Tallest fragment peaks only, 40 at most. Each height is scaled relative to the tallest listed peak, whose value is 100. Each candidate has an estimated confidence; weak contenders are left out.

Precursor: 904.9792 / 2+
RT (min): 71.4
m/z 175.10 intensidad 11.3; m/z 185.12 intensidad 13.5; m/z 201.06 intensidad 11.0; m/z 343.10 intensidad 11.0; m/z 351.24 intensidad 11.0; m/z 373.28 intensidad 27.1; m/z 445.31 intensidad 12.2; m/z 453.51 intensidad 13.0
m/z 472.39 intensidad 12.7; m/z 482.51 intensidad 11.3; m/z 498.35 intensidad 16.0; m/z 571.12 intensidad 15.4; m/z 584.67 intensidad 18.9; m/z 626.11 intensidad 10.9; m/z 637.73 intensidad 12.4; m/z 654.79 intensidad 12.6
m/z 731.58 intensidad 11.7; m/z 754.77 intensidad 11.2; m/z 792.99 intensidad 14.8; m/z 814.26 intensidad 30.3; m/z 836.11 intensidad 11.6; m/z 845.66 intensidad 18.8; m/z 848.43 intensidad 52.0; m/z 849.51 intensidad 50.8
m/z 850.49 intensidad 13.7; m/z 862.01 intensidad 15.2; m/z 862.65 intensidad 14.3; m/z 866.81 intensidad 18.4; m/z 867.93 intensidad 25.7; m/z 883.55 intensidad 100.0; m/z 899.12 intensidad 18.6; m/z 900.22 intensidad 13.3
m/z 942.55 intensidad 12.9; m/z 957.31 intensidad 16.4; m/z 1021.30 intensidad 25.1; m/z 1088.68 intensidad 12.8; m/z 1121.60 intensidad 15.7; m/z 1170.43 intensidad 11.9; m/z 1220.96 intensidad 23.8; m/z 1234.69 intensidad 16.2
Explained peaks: y9 at 942.55 | b7 at 584.67 | b10 at 867.93 | b6-H2O at 453.51 | b8-H2O at 637.73
Putative peptide: AGGALTLALVNDPDSPAAR [possible]
Precursor neutral mass: 1807.944 Da

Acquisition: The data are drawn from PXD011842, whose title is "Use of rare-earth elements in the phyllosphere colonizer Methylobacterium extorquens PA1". The sample was taken from Methylorubrum extorquens PA1. Conditions of this sample: strain: PA1; material: bacterial cells. The enzyme used for digestion was trypsin. Instrument: Orbitrap Fusion; fragmentation: HCD. Fragment m/z values are accurate only to about 0.5.